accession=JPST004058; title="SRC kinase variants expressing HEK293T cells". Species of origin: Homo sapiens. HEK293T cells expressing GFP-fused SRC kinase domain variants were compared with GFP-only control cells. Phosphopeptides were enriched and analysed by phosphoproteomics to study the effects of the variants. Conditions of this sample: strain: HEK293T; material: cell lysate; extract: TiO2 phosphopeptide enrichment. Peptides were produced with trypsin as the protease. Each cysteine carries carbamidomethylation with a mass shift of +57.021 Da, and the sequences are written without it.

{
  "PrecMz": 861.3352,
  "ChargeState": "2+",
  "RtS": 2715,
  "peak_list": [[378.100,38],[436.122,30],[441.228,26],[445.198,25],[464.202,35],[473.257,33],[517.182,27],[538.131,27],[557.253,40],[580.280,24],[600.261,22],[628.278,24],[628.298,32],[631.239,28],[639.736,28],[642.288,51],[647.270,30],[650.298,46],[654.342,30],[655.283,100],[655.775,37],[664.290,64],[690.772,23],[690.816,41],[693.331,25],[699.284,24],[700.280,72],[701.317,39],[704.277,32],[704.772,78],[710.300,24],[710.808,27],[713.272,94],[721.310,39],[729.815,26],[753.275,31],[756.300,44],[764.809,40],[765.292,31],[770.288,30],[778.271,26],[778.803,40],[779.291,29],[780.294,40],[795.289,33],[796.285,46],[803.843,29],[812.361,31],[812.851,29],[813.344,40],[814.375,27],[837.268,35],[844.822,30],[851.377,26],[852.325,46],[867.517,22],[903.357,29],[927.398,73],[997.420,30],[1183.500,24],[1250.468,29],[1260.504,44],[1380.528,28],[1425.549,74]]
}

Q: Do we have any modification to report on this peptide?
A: Yes, it carries phosphorylation on S9.

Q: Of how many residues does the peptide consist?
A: 14 amino acid residues.

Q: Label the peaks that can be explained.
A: b4 = 441.23; b8^2+ = 464.20; y5 = 628.28; b11-NH3^2+ = 631.24; b11^2+ = 639.74; b12-H3PO4^2+ = 664.29; b12-H2O^2+ = 704.28; b12-NH3^2+ = 704.77; y12-H3PO4^2+ = 710.30; y12-H3PO4^2+ M+1 = 710.81; b12^2+ = 713.27; b13-H3PO4^2+ = 729.82; b13-NH3^2+ = 770.29; b13^2+ = 778.80; y13-NH3^2+ = 779.29; y6 = 795.29; precursor-H3PO4^2+ = 812.36; b7 = 813.34; precursor-H2O^2+ = 852.33; b8 = 927.40; y11 = 1380.53; b12 = 1425.55

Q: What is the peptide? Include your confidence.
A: FGHVDQENS[+79.9663]PSFMF
Posterior probability: 98%
Lower-ranked matches: none close

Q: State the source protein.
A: E3 SUMO-protein ligase RanBP2 (RANBP2, P49792), residues 1861 to 1874.